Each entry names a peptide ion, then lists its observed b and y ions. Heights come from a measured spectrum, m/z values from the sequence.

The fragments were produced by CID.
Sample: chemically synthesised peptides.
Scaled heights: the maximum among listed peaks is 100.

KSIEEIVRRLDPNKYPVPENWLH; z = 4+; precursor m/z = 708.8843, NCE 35
1493.754 (1%) [y(12)],
1436.822 (1%) [b(12)],
1396.701 (1%) [y(11)],
1339.769 (5%) [b(11)],
1282.685 (1%) [b(21) 2+],
1282.658 (1%) [y(10)],
1252.656 (1%) [y(20) 2+],
1224.742 (1%) [b(10)],
1189.645 (1%) [b(20) 2+],
1154.563 (3%) [y(9)],
1132.624 (1%) [b(19) 2+],
1123.613 (1%) [y(18) 2+],
1111.658 (1%) [b(9)],
1019.576 (32%) [b(17) 2+],
1017.537 (1%) [y(16) 2+],
991.500 (40%) [y(8)],
955.557 (26%) [b(8)],
939.487 (1%) [y(15) 2+],
921.515 (33%) [b(15) 2+],
873.134 (4%) [y(21) 3+],
861.436 (1%) [y(14) 2+],
855.459 (14%) [b(21) 3+],
839.984 (40%) [b(14) 2+],
835.440 (2%) [y(20) 3+],
804.894 (1%) [y(13) 2+],
799.456 (3%) [b(7)],
795.378 (100%) [y(6)],
793.432 (4%) [b(20) 3+],
792.425 (4%) [y(19) 3+],
775.936 (8%) [b(13) 2+],
755.418 (4%) [b(19) 3+],
749.411 (2%) [y(18) 3+],
747.380 (43%) [y(12) 2+],
718.915 (1%) [b(12) 2+],
712.404 (1%) [b(18) 3+],
711.717 (1%) [y(17) 3+],
700.388 (7%) [b(6)],
698.326 (4%) [y(5)],
670.388 (78%) [b(11) 2+],
647.030 (9%) [b(16) 3+],
614.679 (30%) [b(15) 3+],
587.304 (2%) [b(5)],
577.785 (18%) [y(9) 2+],
569.283 (5%) [y(4)],
560.325 (7%) [b(14) 3+],
556.333 (2%) [b(9) 2+],
517.626 (1%) [b(13) 3+],
498.589 (1%) [y(12) 3+],
496.253 (7%) [y(8) 2+],
479.612 (1%) [b(12) 3+],
478.282 (1%) [b(8) 2+],
466.238 (1%) [y(11) 3+],
458.261 (1%) [b(4)],
455.240 (2%) [y(3)],
447.727 (6%) [y(7) 2+],
447.261 (6%) [b(11) 3+],
428.224 (1%) [y(10) 3+],
400.232 (1%) [b(7) 2+],
398.193 (21%) [y(6) 2+],
371.224 (1%) [b(9) 3+],
329.218 (1%) [b(3)],
319.191 (1%) [b(8) 3+],
294.155 (1%) [b(5) 2+],
285.145 (1%) [y(4) 2+],
269.161 (1%) [y(2)],
228.124 (1%) [y(3) 2+],
216.134 (1%) [b(2)]

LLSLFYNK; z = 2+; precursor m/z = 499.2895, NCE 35
884.488 (3%) [y(7)],
851.466 (1%) [b(7)],
771.404 (100%) [y(6)],
737.423 (1%) [b(6)],
684.372 (7%) [y(5)],
574.360 (3%) [b(5)],
571.287 (14%) [y(4)],
427.292 (2%) [b(4)],
424.219 (6%) [y(3)],
386.205 (1%) [y(6) 2+],
314.207 (5%) [b(3)],
286.147 (1%) [y(4) 2+],
261.156 (1%) [y(2)],
227.175 (24%) [b(2)],
147.113 (1%) [y(1)]

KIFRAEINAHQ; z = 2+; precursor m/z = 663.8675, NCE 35
1198.633 (29%) [y(10)],
1180.659 (27%) [b(10)],
1085.549 (12%) [y(9)],
1043.600 (1%) [b(9)],
972.562 (11%) [b(8)],
938.480 (5%) [y(8)],
858.520 (3%) [b(7)],
782.379 (3%) [y(7)],
745.436 (3%) [b(6)],
711.342 (3%) [y(6)],
616.393 (6%) [b(5)],
599.820 (40%) [y(10) 2+],
590.833 (100%) [b(10) 2+],
582.299 (14%) [y(5)],
545.356 (1%) [b(4)],
543.278 (80%) [y(9) 2+],
522.303 (2%) [b(9) 2+],
469.744 (6%) [y(8) 2+],
469.215 (6%) [y(4)],
389.255 (1%) [b(3)],
373.221 (8%) [b(6) 2+],
356.175 (8%) [y(6) 2+],
355.172 (3%) [y(3)],
308.700 (1%) [b(5) 2+],
284.135 (1%) [y(2)],
242.186 (1%) [b(2)]

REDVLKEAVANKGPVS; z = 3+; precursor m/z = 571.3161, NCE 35
1353.749 (1%) [b(12)],
1225.654 (1%) [b(11)],
1111.611 (1%) [b(10)],
1099.611 (1%) [y(11)],
1040.573 (1%) [b(9)],
971.516 (12%) [y(10)],
941.505 (2%) [b(8)],
870.468 (3%) [b(7)],
842.473 (26%) [y(9)],
803.949 (26%) [b(15) 2+],
778.420 (1%) [y(15) 2+],
771.436 (33%) [y(8)],
754.415 (5%) [b(14) 2+],
741.425 (33%) [b(6)],
713.899 (1%) [y(14) 2+],
705.889 (18%) [b(13) 2+],
677.378 (16%) [b(12) 2+],
672.367 (59%) [y(7)],
656.385 (8%) [y(13) 2+],
613.330 (100%) [b(5)],
606.851 (1%) [y(12) 2+],
601.330 (21%) [y(6)],
556.309 (15%) [b(10) 2+],
550.309 (14%) [y(11) 2+],
520.790 (23%) [b(9) 2+],
500.246 (22%) [b(4)],
487.287 (8%) [y(5)],
486.261 (2%) [y(10) 2+],
471.256 (42%) [b(8) 2+],
435.738 (34%) [b(7) 2+],
421.740 (2%) [y(9) 2+],
401.178 (18%) [b(3)],
386.222 (1%) [y(8) 2+],
371.216 (3%) [b(6) 2+],
359.193 (5%) [y(4)],
336.687 (1%) [y(7) 2+],
307.169 (1%) [b(5) 2+],
302.171 (3%) [y(3)],
301.169 (1%) [y(6) 2+],
286.151 (2%) [b(2)],
250.627 (1%) [b(4) 2+],
244.147 (1%) [y(5) 2+],
205.118 (1%) [y(2)],
201.093 (2%) [b(3) 2+]

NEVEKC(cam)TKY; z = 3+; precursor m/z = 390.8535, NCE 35
861.377 (1%) [b(7)],
828.392 (1%) [y(6)],
699.349 (1%) [y(5)],
600.299 (1%) [b(5)],
571.254 (1%) [y(4)],
528.755 (11%) [y(8) 2+],
495.240 (1%) [b(8) 2+],
472.204 (1%) [b(4)],
464.234 (100%) [y(7) 2+],
431.192 (1%) [b(7) 2+],
414.700 (25%) [y(6) 2+],
411.224 (2%) [y(3)],
350.178 (6%) [y(5) 2+],
343.161 (5%) [b(3)],
310.176 (1%) [y(2)],
300.653 (1%) [b(5) 2+],
286.131 (2%) [y(4) 2+],
244.093 (12%) [b(2)],
206.116 (1%) [y(3) 2+],
182.081 (2%) [y(1)]

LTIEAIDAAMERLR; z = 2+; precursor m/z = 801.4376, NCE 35
1427.756 (10%) [b(13)],
1387.736 (1%) [y(12)],
1314.672 (5%) [b(12)],
1274.652 (1%) [y(11)],
1158.571 (1%) [b(11)],
1145.609 (3%) [y(10)],
1074.572 (4%) [y(9)],
1029.529 (1%) [b(10)],
961.488 (9%) [y(8)],
898.488 (2%) [b(9)],
846.461 (100%) [y(7)],
827.451 (1%) [b(8)],
775.424 (5%) [y(6)],
756.414 (13%) [b(7)],
744.896 (5%) [y(13) 2+],
714.382 (2%) [b(13) 2+],
704.387 (4%) [y(5)],
694.372 (10%) [y(12) 2+],
657.840 (6%) [b(12) 2+],
641.387 (5%) [b(6)],
637.830 (4%) [y(11) 2+],
573.347 (26%) [y(4)],
573.308 (26%) [y(10) 2+],
537.790 (2%) [y(9) 2+],
528.303 (6%) [b(5)],
481.248 (3%) [y(8) 2+],
457.266 (2%) [b(4)],
444.304 (11%) [y(3)],
423.734 (54%) [y(7) 2+],
328.223 (1%) [b(3)],
288.203 (4%) [y(2)]

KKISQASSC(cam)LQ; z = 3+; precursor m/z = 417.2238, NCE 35
990.504 (1%) [b(9)],
830.473 (1%) [b(8)],
793.351 (1%) [y(7)],
743.441 (1%) [b(7)],
665.292 (1%) [y(6)],
656.409 (1%) [b(6)],
594.255 (1%) [y(5)],
585.372 (1%) [b(5)],
561.285 (2%) [y(10) 2+],
552.298 (100%) [b(10) 2+],
495.755 (49%) [b(9) 2+],
457.313 (1%) [b(4)],
415.740 (1%) [b(8) 2+],
372.224 (1%) [b(7) 2+],
370.281 (1%) [b(3)],
328.708 (2%) [b(6) 2+],
260.160 (1%) [y(2)],
257.197 (1%) [b(2)],
229.160 (1%) [b(4) 2+],
147.076 (8%) [y(1)],
129.102 (3%) [b(2) 2+]

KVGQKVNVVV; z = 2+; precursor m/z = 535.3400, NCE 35
952.594 (1%) [b(9)],
941.578 (9%) [y(9)],
853.525 (11%) [b(8)],
842.509 (9%) [y(8)],
785.488 (1%) [y(7)],
754.457 (3%) [b(7)],
657.429 (2%) [y(6)],
640.414 (7%) [b(6)],
541.346 (4%) [b(5)],
529.334 (1%) [y(5)],
476.801 (100%) [b(9) 2+],
430.266 (1%) [y(4)],
427.266 (20%) [b(8) 2+],
413.251 (12%) [b(4)],
393.248 (1%) [y(7) 2+],
377.732 (2%) [b(7) 2+],
329.218 (1%) [y(6) 2+],
316.223 (1%) [y(3)],
285.192 (2%) [b(3)],
228.171 (3%) [b(2)],
217.155 (4%) [y(2)]

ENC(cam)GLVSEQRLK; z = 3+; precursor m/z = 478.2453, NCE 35
1017.431 (1%) [b(9)],
889.372 (1%) [b(8)],
859.500 (1%) [y(7)],
760.431 (1%) [y(6)],
760.329 (1%) [b(7)],
673.399 (1%) [y(5)],
673.297 (1%) [b(6)],
652.343 (2%) [y(11) 2+],
595.322 (53%) [y(10) 2+],
587.269 (1%) [b(10) 2+],
574.229 (1%) [b(5)],
544.357 (1%) [y(4)],
515.306 (100%) [y(9) 2+],
486.795 (20%) [y(8) 2+],
461.145 (5%) [b(4)],
430.253 (56%) [y(7) 2+],
416.298 (1%) [y(3)],
404.123 (1%) [b(3)],
380.719 (50%) [y(6) 2+],
337.203 (3%) [y(5) 2+],
272.682 (2%) [y(4) 2+],
260.197 (1%) [y(2)],
244.093 (1%) [b(2)],
147.113 (1%) [y(1)]

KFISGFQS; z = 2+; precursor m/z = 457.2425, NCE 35
808.435 (61%) [b(7)],
785.383 (1%) [y(7)],
680.377 (45%) [b(6)],
638.314 (6%) [y(6)],
533.308 (8%) [b(5)],
525.230 (41%) [y(5)],
476.287 (16%) [b(4)],
438.198 (11%) [y(4)],
404.721 (100%) [b(7) 2+],
389.255 (55%) [b(3)],
381.177 (4%) [y(3)],
340.692 (6%) [b(6) 2+],
276.171 (7%) [b(2)],
267.158 (1%) [b(5) 2+],
234.108 (11%) [y(2)]